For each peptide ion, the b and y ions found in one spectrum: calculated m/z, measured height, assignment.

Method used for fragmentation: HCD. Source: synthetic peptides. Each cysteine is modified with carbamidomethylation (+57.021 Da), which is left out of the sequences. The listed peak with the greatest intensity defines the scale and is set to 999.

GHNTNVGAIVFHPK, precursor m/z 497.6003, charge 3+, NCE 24
195.088 80 b2
244.166 200 y2
262.614 40 b5++
309.131 10 b3
312.148 70 b6++
314.184 140 y5++
340.659 120 b7++
370.726 230 y6++
376.178 220 b8++
381.224 90 y3
406.245 90 y7++
410.178 30 b4
432.720 90 b9++
434.756 120 y8++
482.254 40 b10++
484.290 20 y9++
524.221 310 b5
528.293 539 y4
591.835 10 y11++
623.290 160 b6
624.318 50 b12++
627.361 999 y5
648.857 60 y12++
680.311 230 b7
740.445 380 y6
751.348 739 b8
811.482 190 y7
864.432 190 b9
868.504 320 y8
963.501 20 b10
967.572 10 y9
1110.569 30 b11

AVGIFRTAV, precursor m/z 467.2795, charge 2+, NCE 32
118.086 20 y1
171.113 140 b2
228.134 80 b3
446.272 40 y4
593.341 300 y5
706.425 50 y6
745.436 20 b7
763.446 999 y7
816.473 10 b8
862.515 20 y8

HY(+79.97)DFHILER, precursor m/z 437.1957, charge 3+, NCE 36
175.119 999 y1
304.162 170 y2
334.198 260 y5++
381.096 270 b2
390.629 50 b5++
417.246 849 y3
496.123 569 b3
530.330 769 y4
643.191 390 b4
667.389 60 y5
780.250 60 b5

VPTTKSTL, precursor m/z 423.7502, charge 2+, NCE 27
132.102 10 y1
197.128 40 b2
374.216 999 y7++
448.277 20 y4
549.324 50 y5
650.372 150 y6
747.425 120 y7

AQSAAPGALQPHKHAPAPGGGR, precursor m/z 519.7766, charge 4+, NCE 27
200.103 190 b2
222.122 40 y5++
287.135 40 b3
306.167 50 y7++
341.685 10 y8++
394.548 10 y12+++
410.215 20 y9++
429.209 10 b5
443.236 70 y5
542.792 20 y11++
549.966 999 y17+++
573.645 240 y18+++
591.318 160 y12++
597.324 50 y19+++
611.326 200 y7
626.334 170 y20+++
655.347 10 y13++
682.363 30 y8
711.889 50 y14++
747.408 20 y15++
775.919 100 y16++
819.422 20 y9
824.445 350 y17++
859.964 30 y18++

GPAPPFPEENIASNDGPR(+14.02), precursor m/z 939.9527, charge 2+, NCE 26
323.171 20 b4
343.209 70 y3
567.293 80 b6
730.348 20 y7
778.871 10 y14++
827.397 999 y15++
862.916 50 y16++
922.430 10 b9
1312.613 120 y12
1536.697 20 b15
1556.734 40 y14

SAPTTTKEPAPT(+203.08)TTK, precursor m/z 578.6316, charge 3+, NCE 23
159.076 250 b2
375.698 250 y5++
459.743 83 y7++
492.753 125 b10++
638.835 83 y10++
687.367 999 b7
689.359 167 y11++
739.883 125 y12++
750.388 333 y5
788.409 708 y13++
816.410 83 b8
918.478 42 y7
984.500 83 b10

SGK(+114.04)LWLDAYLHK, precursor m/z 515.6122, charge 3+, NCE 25
145.061 50 b2
147.113 80 y1
280.663 40 y4++
284.172 100 y2
316.182 160 y5++
343.685 120 b5++
373.695 180 y6++
387.199 170 b3
397.256 120 y3
400.227 80 b6++
430.237 170 y7++
457.740 100 b7++
500.283 210 b4
523.277 120 y8++
560.319 190 y4
579.819 150 y9++
631.356 330 y5
686.362 500 b5
699.862 40 b11++
700.888 140 y10++
729.399 100 y11++
746.383 999 y6
799.446 90 b6
859.467 280 y7
914.473 60 b7
985.510 30 b8
1045.547 40 y8
1148.573 20 b9
1158.631 20 y9

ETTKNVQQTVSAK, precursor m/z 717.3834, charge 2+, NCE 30
147.113 190 y1
218.150 190 y2
231.098 50 b2
305.182 679 y3
404.250 170 y4
505.298 310 y5
551.814 210 y10++
574.283 60 b5
602.338 509 y11++
633.357 360 y6
652.862 100 y12++
673.352 110 b6
761.415 989 y7
860.484 999 y8
929.469 40 b8
1102.621 180 y10
1129.585 30 b10
1203.669 140 y11